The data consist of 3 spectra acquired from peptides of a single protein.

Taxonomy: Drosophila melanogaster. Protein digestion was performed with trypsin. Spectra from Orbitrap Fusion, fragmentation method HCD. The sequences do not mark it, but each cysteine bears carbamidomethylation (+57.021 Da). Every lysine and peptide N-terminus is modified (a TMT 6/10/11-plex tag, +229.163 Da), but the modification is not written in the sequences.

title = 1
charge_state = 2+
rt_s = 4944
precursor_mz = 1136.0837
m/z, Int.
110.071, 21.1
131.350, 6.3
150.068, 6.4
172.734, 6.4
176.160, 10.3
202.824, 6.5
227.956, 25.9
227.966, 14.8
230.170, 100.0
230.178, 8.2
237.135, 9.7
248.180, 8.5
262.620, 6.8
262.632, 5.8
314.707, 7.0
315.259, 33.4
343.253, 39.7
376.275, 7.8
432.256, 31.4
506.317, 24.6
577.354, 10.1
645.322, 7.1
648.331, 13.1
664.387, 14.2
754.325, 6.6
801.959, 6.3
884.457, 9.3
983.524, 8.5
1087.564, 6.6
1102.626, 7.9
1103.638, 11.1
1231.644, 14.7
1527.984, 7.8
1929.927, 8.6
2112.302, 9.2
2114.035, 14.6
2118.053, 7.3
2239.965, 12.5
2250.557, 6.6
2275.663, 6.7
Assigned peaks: 432.256 is y4, 648.331 is y6 +TD, 884.457 is y8 +HV, 983.524 is y9 +V, 1231.644 is y11 +TF, 343.253 is b1 +I, 506.317 is b2 +Y, 577.354 is b3 +A, 664.387 is b4 +S, 315.259 is a1, 110.071 is H immonium, 230.170 is tag ion
What it could be:
  IYASFNDTFVHVTDLSGR, 99%

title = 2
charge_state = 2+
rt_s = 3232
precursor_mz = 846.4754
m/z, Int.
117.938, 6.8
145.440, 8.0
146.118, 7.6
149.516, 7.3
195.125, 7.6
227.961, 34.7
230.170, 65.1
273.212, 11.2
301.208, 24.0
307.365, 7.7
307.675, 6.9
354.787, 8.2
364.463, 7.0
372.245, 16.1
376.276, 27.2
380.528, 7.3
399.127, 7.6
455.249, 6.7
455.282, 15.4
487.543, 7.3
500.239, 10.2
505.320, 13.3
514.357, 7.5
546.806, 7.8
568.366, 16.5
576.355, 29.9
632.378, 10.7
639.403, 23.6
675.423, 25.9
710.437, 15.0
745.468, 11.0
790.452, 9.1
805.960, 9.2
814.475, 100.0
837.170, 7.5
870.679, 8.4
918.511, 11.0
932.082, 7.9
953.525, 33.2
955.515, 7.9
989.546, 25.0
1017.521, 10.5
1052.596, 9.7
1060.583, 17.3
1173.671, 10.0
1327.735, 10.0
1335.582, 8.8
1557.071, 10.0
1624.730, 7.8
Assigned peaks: 376.276 is y1 +K, 505.320 is y2 +E, 576.355 is y3 +A, 675.423 is y4 +V, 790.452 is y5 +D, 918.511 is y6 +Q, 989.546 is y7 +A, 1060.583 is y8 +A, 1173.671 is y9 +L, 301.208 is b1 +A, 372.245 is b2 +A, 1017.521 is b8, 1327.735 is y11-CH4SO, 455.282 is b3-CH4SO, 568.366 is b4-CH4SO, 639.403 is b5-CH4SO, 710.437 is b6-CH4SO, 953.525 is b8-CH4SO, 1052.596 is b9-CH4SO, 273.212 is a1, 814.475 is prec-CH4SO(2+), 230.170 is tag ion
What it could be:
  AAM(ox)LAAQDVAEK, 99%

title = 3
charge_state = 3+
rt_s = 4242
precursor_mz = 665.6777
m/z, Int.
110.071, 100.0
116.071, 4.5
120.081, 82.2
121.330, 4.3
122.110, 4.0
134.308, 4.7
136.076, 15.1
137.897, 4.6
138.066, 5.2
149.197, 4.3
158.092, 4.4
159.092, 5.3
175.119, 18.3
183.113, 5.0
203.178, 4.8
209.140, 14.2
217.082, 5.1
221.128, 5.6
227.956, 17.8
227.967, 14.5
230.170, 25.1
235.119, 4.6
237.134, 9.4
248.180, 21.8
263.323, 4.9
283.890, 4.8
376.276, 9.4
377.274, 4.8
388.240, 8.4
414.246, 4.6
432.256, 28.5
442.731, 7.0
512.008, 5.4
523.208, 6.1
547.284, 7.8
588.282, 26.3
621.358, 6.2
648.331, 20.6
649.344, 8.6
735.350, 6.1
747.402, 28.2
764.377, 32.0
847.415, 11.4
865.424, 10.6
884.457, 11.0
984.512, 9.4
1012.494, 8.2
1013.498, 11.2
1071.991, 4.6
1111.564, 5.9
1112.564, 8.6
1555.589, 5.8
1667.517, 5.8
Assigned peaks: 175.119 is y1 +R, 432.256 is y4 +LSG, 547.284 is y5 +D, 648.331 is y6 +T, 747.402 is y7 +V, 884.457 is y8 +H, 442.731 is y8(2+), 388.240 is b2 +AS, 649.344 is b4 +FN, 764.377 is b5 +D, 865.424 is b6 +T, 1012.494 is b7 +F, 1111.564 is b8 +V, 158.092 is y1-NH3, 414.246 is y4-H2O, 847.415 is b6-H2O, 621.358 is a4, 209.140 is internal-VH-CO, 217.082 is internal-DT, 237.134 is internal-VH, 110.071 is H immonium, 120.081 is F immonium, 230.170 is tag ion
What it could be:
  ASFNDTFVHVTDLSGR, 99%

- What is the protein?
  Small ribosomal subunit protein uS11A (RpS14a, C0HKA0).

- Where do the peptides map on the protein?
  IYASFNDTFVHVTDLSGR (33-50), ASFNDTFVHVTDLSGR (35-50), AAMLAAQDVAEK (73-84).

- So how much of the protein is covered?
  The peptides include 30 of the 151 residues of the protein (20%).